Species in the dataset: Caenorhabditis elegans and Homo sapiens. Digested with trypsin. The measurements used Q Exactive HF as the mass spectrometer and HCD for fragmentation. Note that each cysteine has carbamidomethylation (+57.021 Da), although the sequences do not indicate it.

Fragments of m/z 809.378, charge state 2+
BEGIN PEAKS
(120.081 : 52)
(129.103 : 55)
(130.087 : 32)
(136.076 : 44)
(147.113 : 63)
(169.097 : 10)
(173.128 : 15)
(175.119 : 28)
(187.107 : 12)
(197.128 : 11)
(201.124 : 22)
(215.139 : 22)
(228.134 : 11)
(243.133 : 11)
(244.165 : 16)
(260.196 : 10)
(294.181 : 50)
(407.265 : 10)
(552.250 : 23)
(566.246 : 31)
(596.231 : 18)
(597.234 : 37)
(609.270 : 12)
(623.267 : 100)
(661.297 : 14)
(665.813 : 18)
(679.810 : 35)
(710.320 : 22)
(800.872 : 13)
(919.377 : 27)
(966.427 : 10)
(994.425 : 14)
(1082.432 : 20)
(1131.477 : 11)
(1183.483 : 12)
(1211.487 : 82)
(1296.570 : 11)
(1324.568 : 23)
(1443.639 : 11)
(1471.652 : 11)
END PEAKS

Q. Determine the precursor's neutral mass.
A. With 1.00728 as the proton mass, (m/z − 1.00728) × 2 = 1616.741 Da.

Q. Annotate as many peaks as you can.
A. y(1) at 147.113, y(2) at 294.181, y(3) at 407.265, b(5) at 661.297, b(7) at 919.377, b(8) at 1082.432, b(9) at 1211.487, b(10) at 1324.568, b(11) at 1471.652, y(1)-18 at 129.103, y(1)-17 at 130.087, y(11)-18 at 1443.639, b(9)-18^2 at 597.234, a(10) at 1296.570, p-17^2 at 800.872, int. EI-28 at 215.139, int. EI at 243.133, imm(F) at 120.081, imm(Y) at 136.076

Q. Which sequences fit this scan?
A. {"RPYEDEEYEIFK": "99%"}